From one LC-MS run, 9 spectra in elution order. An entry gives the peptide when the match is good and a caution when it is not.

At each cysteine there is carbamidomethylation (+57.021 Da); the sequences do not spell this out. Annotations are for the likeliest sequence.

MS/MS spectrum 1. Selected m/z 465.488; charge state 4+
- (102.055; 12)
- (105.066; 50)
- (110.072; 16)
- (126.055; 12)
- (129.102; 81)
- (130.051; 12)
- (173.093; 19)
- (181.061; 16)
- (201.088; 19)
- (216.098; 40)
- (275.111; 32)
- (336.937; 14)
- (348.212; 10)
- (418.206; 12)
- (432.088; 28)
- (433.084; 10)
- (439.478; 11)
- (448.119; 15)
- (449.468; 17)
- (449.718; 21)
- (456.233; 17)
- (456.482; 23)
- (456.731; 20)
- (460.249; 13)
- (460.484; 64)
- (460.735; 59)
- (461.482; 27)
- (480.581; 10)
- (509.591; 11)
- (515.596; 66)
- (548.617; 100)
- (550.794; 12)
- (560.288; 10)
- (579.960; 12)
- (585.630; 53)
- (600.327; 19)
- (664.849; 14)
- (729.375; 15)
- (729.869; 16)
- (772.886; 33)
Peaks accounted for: 550.794 y9++; 600.327 y10++; 664.849 y11++; 729.375 y12++; 772.886 y13++; 515.596 y13+++; 548.617 y14+++; 216.098 b2; 130.051 y1-NH3; 173.093 y3-NH3++; 102.055 immonium E; 110.072 immonium H
Best match: SQVSEEVKTRHSEKSQ
ID confidence: 0.90
PTMs: none | Protein's organism: Homo sapiens

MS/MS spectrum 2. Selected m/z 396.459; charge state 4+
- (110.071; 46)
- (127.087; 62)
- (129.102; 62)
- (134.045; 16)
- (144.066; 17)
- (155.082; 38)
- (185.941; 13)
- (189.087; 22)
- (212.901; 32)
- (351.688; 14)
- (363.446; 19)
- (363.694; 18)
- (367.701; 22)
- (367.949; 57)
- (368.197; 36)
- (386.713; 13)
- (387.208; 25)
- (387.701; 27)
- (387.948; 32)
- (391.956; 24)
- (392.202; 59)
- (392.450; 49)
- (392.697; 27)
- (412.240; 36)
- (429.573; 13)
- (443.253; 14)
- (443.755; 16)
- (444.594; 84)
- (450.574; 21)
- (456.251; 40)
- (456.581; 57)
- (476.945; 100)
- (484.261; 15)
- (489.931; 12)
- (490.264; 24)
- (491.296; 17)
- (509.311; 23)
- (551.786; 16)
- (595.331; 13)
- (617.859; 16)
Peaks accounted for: 595.331 b6; 391.956 parent-H2O++++; 392.202 parent-NH3++++; 392.450 parent-NH3++++ iso1; 392.697 parent-NH3++++ iso2
Best match: GAPQQLSEASVALPTN
ID confidence: 0.40
Other possibilities: something unlisted, probability 0.60

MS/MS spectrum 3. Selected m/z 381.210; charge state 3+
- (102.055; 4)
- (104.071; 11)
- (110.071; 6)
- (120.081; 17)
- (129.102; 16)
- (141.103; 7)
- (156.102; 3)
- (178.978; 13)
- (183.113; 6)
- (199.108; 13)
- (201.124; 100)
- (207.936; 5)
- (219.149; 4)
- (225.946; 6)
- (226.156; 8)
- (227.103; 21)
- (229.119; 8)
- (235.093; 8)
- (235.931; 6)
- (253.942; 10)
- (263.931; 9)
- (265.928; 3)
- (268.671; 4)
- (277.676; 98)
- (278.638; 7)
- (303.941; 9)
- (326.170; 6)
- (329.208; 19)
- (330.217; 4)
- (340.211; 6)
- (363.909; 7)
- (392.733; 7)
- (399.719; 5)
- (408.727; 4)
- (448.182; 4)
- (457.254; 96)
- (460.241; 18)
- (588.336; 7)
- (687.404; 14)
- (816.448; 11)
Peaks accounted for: 235.093 y2; 460.241 y4; 588.336 y5; 687.404 y6; 816.448 y7; 408.727 y7++; 457.254 y8++; 229.119 b2; 326.170 b3; 399.719 y7-H2O++; 201.124 a2; 199.108 int. PE-CO; 226.156 int. KP; 227.103 int. PE; 102.055 immonium E
Best match: DLPEVKPKSE
ID confidence: 0.98
PTMs: none | Protein's organism: Homo sapiens

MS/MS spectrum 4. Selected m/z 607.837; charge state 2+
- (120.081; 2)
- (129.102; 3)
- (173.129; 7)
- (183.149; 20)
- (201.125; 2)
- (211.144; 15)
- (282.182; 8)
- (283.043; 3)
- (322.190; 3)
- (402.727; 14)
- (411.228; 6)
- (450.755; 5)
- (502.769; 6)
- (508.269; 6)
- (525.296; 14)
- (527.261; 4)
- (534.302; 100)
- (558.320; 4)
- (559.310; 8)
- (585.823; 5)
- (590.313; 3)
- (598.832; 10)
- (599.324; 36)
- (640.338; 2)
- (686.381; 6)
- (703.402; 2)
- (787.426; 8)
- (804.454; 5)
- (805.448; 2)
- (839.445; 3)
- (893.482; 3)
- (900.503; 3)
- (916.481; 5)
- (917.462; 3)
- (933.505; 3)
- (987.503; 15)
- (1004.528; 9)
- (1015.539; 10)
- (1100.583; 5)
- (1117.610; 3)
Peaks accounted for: 322.190 y2; 703.402 y6; 804.454 y7; 402.727 y7++; 933.505 y8; 1004.528 y9; 502.769 y9++; 1117.610 y10; 559.310 y10++; 211.144 b2; 282.182 b3; 411.228 b4; 640.338 b7; 893.482 b9; 525.296 b10++; 558.320 y4-NH3; 686.381 y6-NH3; 787.426 y7-NH3; 987.503 y9-NH3; 1100.583 y10-NH3; 183.149 a2; 598.832 parent-H2O++; 599.324 parent-NH3++; 120.081 immonium F
Best match: PLAETGAPRRF
ID confidence: 0.99
PTMs: none | Protein's organism: Homo sapiens

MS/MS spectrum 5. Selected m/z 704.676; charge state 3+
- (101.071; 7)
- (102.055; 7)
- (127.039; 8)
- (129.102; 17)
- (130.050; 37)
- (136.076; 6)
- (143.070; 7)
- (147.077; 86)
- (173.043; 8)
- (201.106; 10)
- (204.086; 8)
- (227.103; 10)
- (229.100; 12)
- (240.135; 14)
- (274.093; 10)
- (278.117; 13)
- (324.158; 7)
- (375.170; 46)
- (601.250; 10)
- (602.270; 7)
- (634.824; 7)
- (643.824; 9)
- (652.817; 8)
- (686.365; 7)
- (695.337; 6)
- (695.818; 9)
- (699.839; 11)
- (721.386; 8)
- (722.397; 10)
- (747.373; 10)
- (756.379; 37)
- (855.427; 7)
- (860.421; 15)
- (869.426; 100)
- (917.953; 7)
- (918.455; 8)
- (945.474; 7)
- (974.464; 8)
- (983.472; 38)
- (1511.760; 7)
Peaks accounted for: 147.077 y1; 278.117 y2; 375.170 y3; 699.839 b14++; 1511.760 b15; 756.379 b15++; 869.426 b17++; 917.953 b18++; 983.472 b19++; 130.050 y1-NH3; 240.135 b2-H2O; 747.373 b15-H2O++; 860.421 b17-H2O++; 974.464 b19-H2O++; 102.055 a1; 201.106 int. PM-CO; 227.103 int. PE; 229.100 int. PM; 324.158 int. PEP; 101.071 immonium Q; 918.455 b18++ iso1
Best match: EKSGEATDGARPQALPEPMQ
ID confidence: 0.90
PTMs: none | Protein's organism: Homo sapiens

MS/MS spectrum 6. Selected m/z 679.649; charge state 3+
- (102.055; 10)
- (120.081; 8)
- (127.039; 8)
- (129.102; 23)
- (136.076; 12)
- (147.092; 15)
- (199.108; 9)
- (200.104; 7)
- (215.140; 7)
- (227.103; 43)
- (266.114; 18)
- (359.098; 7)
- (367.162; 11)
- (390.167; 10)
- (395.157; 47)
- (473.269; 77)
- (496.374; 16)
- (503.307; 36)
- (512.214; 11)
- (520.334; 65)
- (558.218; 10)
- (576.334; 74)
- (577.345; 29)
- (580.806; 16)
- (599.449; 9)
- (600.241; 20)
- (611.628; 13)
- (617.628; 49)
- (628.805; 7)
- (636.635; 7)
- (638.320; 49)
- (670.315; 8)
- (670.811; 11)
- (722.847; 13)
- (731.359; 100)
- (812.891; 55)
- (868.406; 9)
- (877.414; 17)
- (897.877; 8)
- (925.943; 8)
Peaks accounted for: 580.806 y10++; 638.320 y11++; 731.359 y12++; 812.891 y13++; 877.414 y14++; 925.943 y15++; 617.628 y15+++; 636.635 y16+++; 722.847 y12-NH3++; 868.406 y14-H2O++; 266.114 b3-H2O; 395.157 b4-H2O; 558.218 b5-H2O; 102.055 a1; 390.167 int. PEY; 136.076 immonium Y
Best match: EGPEYWDQETRNVKAQS
ID confidence: 0.90
PTMs: none | Protein's organism: Homo sapiens

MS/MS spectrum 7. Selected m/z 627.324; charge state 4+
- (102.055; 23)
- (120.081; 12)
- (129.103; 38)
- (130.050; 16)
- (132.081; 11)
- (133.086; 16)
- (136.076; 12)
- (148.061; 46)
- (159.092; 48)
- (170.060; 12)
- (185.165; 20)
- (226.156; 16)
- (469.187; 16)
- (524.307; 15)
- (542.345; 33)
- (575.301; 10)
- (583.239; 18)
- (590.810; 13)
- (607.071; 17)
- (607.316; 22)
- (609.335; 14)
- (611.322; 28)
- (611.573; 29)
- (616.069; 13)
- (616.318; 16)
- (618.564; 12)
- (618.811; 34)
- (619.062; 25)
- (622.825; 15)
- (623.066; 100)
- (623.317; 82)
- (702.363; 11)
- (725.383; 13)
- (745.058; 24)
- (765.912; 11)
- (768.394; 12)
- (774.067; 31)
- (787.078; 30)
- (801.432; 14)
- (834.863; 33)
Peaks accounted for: 148.061 y1; 765.912 y13++; 801.432 y14++; 702.363 y18+++; 745.058 y19+++; 774.067 y20+++; 725.383 b18+++; 787.078 b20+++; 130.050 y1-H2O; 611.322 parent-CH4SO++++; 622.825 parent-H2O++++; 623.066 parent-NH3++++; 102.055 immonium E; 159.092 immonium W; 611.573 parent-CH4SO++++ iso1; 623.317 parent-NH3++++ iso1
Best match: WSKM(+15.99)DQLAKELTAEKRLEGQE
ID confidence: 0.90
PTMs: oxidation on M4 | Protein's organism: Homo sapiens

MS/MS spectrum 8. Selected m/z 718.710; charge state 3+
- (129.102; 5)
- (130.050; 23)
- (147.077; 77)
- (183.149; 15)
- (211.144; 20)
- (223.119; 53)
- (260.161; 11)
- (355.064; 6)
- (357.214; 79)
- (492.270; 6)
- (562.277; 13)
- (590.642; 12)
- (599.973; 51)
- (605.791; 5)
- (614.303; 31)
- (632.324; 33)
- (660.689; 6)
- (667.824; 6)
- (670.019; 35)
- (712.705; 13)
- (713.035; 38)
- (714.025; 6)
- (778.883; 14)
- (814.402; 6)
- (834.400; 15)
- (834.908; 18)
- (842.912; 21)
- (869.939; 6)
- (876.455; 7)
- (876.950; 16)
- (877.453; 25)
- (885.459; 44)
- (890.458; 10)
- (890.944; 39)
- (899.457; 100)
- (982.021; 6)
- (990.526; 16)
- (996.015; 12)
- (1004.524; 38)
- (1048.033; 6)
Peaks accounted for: 147.077 y1; 260.161 y2; 357.214 y3; 492.270 b8++; 614.303 b10++; 778.883 b13++; 814.402 b14++; 842.912 b15++; 899.457 b16++; 1004.524 b18++; 130.050 y1-NH3; 605.791 b10-NH3++; 834.400 b15-NH3++; 890.944 b16-NH3++; 996.015 b18-NH3++; 712.705 parent-H2O+++; 713.035 parent-NH3+++; 183.149 int. LP-CO; 211.144 int. LP; 834.908 b15-NH3++ iso1
Best match: RGWRPSSREDSLEAGLPLQ
ID confidence: 0.90
PTMs: none | Protein's organism: Homo sapiens

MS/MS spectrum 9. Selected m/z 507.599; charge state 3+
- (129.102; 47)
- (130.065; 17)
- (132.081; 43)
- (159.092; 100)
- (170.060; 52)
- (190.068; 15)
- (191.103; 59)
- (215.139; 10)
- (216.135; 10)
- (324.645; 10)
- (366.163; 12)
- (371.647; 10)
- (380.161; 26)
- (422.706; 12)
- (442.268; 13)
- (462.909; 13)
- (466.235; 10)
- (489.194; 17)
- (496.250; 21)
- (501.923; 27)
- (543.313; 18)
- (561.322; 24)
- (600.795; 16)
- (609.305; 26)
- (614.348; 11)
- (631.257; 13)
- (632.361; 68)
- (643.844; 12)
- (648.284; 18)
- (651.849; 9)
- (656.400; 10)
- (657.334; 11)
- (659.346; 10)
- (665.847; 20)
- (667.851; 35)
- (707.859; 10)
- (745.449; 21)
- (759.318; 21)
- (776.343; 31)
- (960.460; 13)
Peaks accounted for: 191.103 y2; 561.322 y5; 632.361 y6; 745.449 y7; 667.851 y12++; 648.284 b5; 324.645 b5++; 776.343 b6; 960.460 b8; 609.305 b10++; 665.847 b11++; 543.313 y5-H2O; 614.348 y6-H2O; 659.346 y12-NH3++; 631.257 b5-NH3; 759.318 b6-NH3; 380.161 b6-NH3++; 600.795 b10-NH3++; 657.334 b11-NH3++; 707.859 b12-NH3++; 501.923 parent-NH3+++; 215.139 int. LT; 216.135 int. SK; 442.268 int. LAKE; 159.092 immonium W
Best match: WSKMDQLAKELTA
ID confidence: 0.99
PTMs: none | Protein's organism: Homo sapiens

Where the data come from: Taxon: Homo sapiens. Human ileum-derived organoids with doxycycline-inducible NEUROG3 were differentiated into enteroendocrine cells to study prohormone processing. CRISPR-Cas9 knockouts of hormone-processing proteases (PCSK1, PCSK2, PCSK1/PCSK2, CPE, CPB1 and others) were compared with parental and wild-type sibling clones by peptidomics of intracellular lysates and stimulated secretomes, in technical triplicates. Lysates: urea lysis, methanol/chloroform peptide extraction; supernatants acidified. Reduction/alkylation, Oasis HLB SPE. Nano-LC C18 (Poroshell 50 cm), 95 min gradient, Orbitrap Exploris 480 DDA, stepped HCD. Sample details: genotype: wild type. These peptides were analyzed without prior protease digestion. The experiment used Orbitrap Exploris 480 as its mass spectrometer.